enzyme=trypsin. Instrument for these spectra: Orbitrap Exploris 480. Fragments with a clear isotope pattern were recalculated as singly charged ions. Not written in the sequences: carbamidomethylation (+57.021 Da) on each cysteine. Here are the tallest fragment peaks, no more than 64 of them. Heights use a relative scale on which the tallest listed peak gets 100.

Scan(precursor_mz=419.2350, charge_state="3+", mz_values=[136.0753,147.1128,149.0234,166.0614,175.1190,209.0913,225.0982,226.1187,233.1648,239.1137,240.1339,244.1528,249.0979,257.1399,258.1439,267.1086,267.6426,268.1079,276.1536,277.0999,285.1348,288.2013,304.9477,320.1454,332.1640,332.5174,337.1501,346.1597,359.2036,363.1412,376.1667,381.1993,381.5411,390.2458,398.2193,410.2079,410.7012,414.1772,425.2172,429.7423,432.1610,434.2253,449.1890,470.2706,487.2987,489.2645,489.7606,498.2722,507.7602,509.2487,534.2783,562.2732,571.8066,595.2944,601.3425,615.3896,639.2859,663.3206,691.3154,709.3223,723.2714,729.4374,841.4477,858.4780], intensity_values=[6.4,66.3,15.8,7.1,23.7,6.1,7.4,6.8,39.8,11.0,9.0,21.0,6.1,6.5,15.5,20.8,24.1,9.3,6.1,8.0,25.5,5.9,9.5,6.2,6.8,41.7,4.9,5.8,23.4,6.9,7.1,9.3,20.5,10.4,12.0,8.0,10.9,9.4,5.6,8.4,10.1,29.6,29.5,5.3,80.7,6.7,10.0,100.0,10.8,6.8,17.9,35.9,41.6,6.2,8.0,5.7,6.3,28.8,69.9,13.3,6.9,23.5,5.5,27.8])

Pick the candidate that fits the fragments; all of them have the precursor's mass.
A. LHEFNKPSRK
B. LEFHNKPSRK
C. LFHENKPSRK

LFHENKPSRK (C). b and y ions that find a matching peak: 7 for A, 7 for B and 11 for C.

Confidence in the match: 99%
Assigned peaks: y1 = 147.1128, a2 = 233.1648, internal HE-CO = 239.1137, y4^2 = 244.1528, internal HE-H2O = 249.0979, internal FH-CO = 257.1399, internal HE = 267.1086, internal FH = 285.1348, y8^3 = 332.5174, y9^3 = 381.5411, y3 = 390.2458, b3 = 398.2193, internal FHE = 414.1772, b7-NH3^2 = 425.2172, y7^2 = 429.7423, y4-NH3 = 470.2706, y4 = 487.2987, y8-H2O^2 = 489.2645, y8-NH3^2 = 489.7606, y8^2 = 498.2722, b4-H2O = 509.2487, y9^2 = 571.8066, y5 = 615.3896, y6 = 729.4374, y7-NH3 = 841.4477, y7 = 858.4780